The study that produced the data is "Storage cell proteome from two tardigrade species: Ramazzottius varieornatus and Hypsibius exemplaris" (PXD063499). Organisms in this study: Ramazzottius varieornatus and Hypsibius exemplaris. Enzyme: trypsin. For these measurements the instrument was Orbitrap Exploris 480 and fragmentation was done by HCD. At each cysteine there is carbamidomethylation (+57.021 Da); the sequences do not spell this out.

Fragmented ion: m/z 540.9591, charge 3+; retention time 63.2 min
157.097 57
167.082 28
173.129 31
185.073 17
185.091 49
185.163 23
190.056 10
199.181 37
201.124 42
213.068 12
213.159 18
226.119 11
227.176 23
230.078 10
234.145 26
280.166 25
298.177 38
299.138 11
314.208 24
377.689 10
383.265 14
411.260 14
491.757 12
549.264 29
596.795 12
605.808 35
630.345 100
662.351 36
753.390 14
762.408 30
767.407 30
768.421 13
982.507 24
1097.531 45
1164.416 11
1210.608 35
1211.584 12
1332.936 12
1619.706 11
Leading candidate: PSLLLDSQHPEGLSK [high]
Chemical formula: C71H117N19O24 | Precursor error: +2.2 ppm | Matched intensity: 80% | Cleavages seen: 9 of 14 | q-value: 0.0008 | Source protein: Titin (BV898_03581, A0A1W0X4I0) | Protein's organism: Hypsibius exemplaris | Observed mass: 1619.855 Da
Annotated peaks: a2 at 157.097; b2-H2O at 167.082; internal-SL-CO at 173.129; b2 at 185.091; internal-LL-CO at 199.181; internal-SL at 201.124; internal-LL at 227.176; y2 at 234.145; b3-H2O at 280.166; b3 at 298.177; internal-SLL at 314.208; a4 at 383.265; b4 at 411.260; y9^2 at 491.757; y10^2 at 549.264; y11-H2O^2 at 596.795; y11^2 at 605.808; y6 at 630.345; y12^2 at 662.351; y14^2 at 762.408; y7 at 767.407; y9 at 982.507; y10 at 1097.531; y11 at 1210.608